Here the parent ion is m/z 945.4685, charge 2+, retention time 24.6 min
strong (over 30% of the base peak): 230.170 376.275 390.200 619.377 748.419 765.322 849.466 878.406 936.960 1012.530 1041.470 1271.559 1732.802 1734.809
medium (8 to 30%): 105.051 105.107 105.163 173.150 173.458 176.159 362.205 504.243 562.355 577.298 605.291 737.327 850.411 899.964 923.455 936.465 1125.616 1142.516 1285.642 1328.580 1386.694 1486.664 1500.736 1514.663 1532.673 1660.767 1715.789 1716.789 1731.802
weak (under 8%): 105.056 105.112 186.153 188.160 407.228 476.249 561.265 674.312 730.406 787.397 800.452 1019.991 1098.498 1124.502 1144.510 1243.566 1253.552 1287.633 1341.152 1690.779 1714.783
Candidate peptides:
1) [TMT6plex]-C[Carbamidomethyl]NTC[Carbamidomethyl]IYTEGWK[TMT6plex] (prob. 99%)
Error: +0.4 ppm; Bonds covered: 10 of 10; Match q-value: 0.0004; From protein: Prostate and testis expressed protein 4 (PATE4, P0C8F1); Residues: 25-35; Taxon: Homo sapiens; Measured neutral mass: 1888.922 Da; Order not shown by the fragments: none
Labelled peaks:
ion	m/z
y1	376.275
y2	562.355
y3	619.377
y4	748.419
y5	849.466
y6	1012.530
y7	1125.616
y8	1285.642
y9	1386.694
y10	1500.736
b1	390.200
b2	504.243
b3	605.291
b4	765.322
b5	878.406
b6	1041.470
b7	1142.516
b8	1271.559
b9	1328.580
b10	1514.663
y4-H2O	730.406
b7-H2O	1124.502
b8-H2O	1253.552
a1	362.205
a2	476.249
a3	577.298
a4	737.327
a5	850.411
a8	1243.566
a10	1486.664
p-H2O 2+	936.465
p-NH3 2+	936.960
cleaved tag	230.170

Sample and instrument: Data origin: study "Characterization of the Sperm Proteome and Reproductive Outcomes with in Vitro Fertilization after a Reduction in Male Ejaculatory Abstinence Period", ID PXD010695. The specimen is from Homo sapiens. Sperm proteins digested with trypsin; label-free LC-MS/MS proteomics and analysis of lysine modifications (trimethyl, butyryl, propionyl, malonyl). Sample details: material: sperm from semen; clinical group: normal. Protease: trypsin. Measured on Orbitrap Fusion (HCD).